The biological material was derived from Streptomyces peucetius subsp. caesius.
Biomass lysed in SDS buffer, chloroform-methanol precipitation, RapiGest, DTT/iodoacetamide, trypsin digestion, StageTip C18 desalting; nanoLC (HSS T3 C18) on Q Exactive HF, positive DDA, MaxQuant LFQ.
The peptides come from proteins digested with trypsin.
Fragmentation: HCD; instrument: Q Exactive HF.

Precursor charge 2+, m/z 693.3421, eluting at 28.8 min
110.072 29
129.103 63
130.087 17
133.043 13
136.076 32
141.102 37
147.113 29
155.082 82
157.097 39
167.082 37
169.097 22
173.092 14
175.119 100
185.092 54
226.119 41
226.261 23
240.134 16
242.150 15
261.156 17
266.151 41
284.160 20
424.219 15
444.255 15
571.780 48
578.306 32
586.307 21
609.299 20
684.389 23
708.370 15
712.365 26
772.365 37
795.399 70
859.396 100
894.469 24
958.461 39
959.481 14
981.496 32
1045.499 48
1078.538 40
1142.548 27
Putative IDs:
1. ATAPSVSYSM(ox)TVR | confident
Mods: oxidation on M10 | Formula: C58H96N16O21S | Monoisotopic mass: 1384.6657 Da | Error: +2.9 ppm | Intensity explained: 71% | Backbone bonds with an ion: 8 of 12
Peak labels: y1 at 175.119 | y5 at 609.299 | y6 at 772.365 | y7 at 859.396 | y8 at 958.461 | y9 at 1045.499 | y10 at 1142.548 | y10++ at 571.780 | b2 at 173.092 | y6-CH4SO at 708.370 | y7-CH4SO at 795.399 | y8-CH4SO at 894.469 | y9-CH4SO at 981.496 | b2-H2O at 155.082 | b3-H2O at 226.119 | AP-CO internal at 141.102 | PS-CO internal at 157.097 | PS-H2O internal at 167.082 | AP internal at 169.097 | PS internal at 185.092 | PSV-H2O internal at 266.151 | PSV internal at 284.160 | imm Y at 136.076